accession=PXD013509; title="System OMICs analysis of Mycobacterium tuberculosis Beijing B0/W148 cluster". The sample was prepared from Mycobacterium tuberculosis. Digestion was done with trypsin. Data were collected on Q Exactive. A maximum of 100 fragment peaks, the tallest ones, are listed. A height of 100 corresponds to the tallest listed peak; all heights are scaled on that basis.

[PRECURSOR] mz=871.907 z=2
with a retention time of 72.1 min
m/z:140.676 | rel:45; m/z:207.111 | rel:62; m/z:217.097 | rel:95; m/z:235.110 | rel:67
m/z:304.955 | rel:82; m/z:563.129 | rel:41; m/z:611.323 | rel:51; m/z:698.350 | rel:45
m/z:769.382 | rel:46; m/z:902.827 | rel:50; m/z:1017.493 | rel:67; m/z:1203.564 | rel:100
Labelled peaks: 611.323 [y5] | 698.350 [y6] | 769.382 [y7] | 1017.493 [y9] | 1203.564 [y11] | 235.110 [b2] | 217.097 [b2-H2O] | 207.111 [a2]
Shortlist:
1) FSASFGETFASGPYFK (probable, 90%)
Formula: C84H111N17O24
Theoretical neutral mass: 1741.7988 Da
From protein: MCE-family protein MCE1C (mce1C, A0A654ZVJ4)
Protein's organism: Mycobacterium tuberculosis
Observed mass: 1741.799 Da